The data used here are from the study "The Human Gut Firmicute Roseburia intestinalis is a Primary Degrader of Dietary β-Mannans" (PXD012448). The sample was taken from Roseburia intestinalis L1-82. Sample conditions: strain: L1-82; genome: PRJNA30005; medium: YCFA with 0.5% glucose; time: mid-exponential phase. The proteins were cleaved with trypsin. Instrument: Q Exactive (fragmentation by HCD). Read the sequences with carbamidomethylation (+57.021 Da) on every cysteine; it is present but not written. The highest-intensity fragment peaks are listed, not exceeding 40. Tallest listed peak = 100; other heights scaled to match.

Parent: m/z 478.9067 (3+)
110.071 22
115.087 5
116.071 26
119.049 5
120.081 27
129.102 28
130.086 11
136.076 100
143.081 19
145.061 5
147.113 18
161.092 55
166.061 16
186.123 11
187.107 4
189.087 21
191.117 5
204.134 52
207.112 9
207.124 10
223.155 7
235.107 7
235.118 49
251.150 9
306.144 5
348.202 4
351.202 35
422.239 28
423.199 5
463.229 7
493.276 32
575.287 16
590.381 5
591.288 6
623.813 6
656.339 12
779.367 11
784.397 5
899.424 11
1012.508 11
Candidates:
1. TSPHLDGAYAAFGK | almost certain
Calculated monoisotopic mass: 1433.6939 Da; Matched intensity: 91%; Backbone bonds with an ion: 11 of 13; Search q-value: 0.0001; Organism: Roseburia intestinalis; Neutral mass: 1433.698 Da; Order not fixed by the main ion series: T1-S2, G7-A8
Fragment assignments:
| m/z | ion |
|---|---|
| 136.076 | imm. Y |
| 161.092 | a(2)+ |
| 204.134 | y(2)+ |
| 235.118 | int. PH |
| 351.202 | y(3)+ |
| 493.276 | y(5)+ |
| 129.102 | y(1)-H2O+ |
| 422.239 | y(4)+ |
| 120.081 | imm. F |
| 110.071 | imm. H |
| 189.087 | b(2)+ |
| 143.081 | int. AA |
| 147.113 | y(1)+ |
| 575.287 | y(11)++ |
| 656.339 | y(6)+ |
| 186.123 | y(2)-H2O+ |
| 899.424 | y(9)+ |
| 779.367 | b(8)+ |
| 130.086 | y(1)-NH3+ |
| 1012.508 | y(10)+ |
| 207.124 | int. PH-CO |
| 207.112 | int. AY-CO |
| 251.150 | int. HL |
| 235.107 | int. AY |
| 463.229 | int. PHLD |
| 223.155 | int. HL-CO |
| 591.288 | int. PHLDGA |
| 623.813 | y(12)++ |
| 306.144 | int. AYA |
| 784.397 | y(8)+ |
| 115.087 | int. AA-CO |
| 423.199 | b(4)+ |
| 187.107 | y(2)-NH3+ |
| 348.202 | int. PHL |